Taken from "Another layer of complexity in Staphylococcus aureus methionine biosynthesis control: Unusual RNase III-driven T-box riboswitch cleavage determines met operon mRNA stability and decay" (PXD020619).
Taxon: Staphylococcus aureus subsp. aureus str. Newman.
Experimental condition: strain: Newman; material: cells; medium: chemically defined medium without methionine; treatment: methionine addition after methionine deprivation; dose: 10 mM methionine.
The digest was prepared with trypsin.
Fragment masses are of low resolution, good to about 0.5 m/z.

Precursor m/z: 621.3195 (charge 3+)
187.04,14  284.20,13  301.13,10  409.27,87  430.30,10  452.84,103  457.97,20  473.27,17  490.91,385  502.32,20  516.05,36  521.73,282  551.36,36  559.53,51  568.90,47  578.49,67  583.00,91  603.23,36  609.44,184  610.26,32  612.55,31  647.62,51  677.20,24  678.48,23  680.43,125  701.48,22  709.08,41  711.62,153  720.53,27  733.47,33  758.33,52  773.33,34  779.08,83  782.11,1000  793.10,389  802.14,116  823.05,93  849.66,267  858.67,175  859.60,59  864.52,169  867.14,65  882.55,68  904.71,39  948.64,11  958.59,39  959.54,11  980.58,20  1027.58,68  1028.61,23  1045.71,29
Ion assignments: y12 2+ at 782.11; b13-H2O 2+ at 793.10; y7 2+ at 490.91; y12 3+ at 521.73; b14-H2O 2+ at 849.66; b8-H2O at 864.52; b12-H2O 2+ at 711.62; y5 at 680.43; b13 2+ at 802.14; b10-H2O 2+ at 583.00; y6 2+ at 409.27; b9-H2O at 1027.58; b8 at 882.55; y14 3+ at 578.49; y14 2+ at 867.14; y13 3+ at 559.53; y4 at 551.36; y11 2+ at 733.47; b9 at 1045.71; b12 2+ at 720.53; b9-H2O 13C at 1028.61; y7 at 980.58; b2 at 187.04
Putative peptide: EGLPLRSEYHEQYLK
Match confidence: secure, 99%
Modified residues: none
Formula: C84H128N22O26
Calculated monoisotopic mass: 1860.9370 Da
Precursor error: -0.2 ppm
Intensity explained: 73%
Bonds covered: 10 of 14
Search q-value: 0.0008
Residues whose order the peaks leave open: L5-E8, L14-K15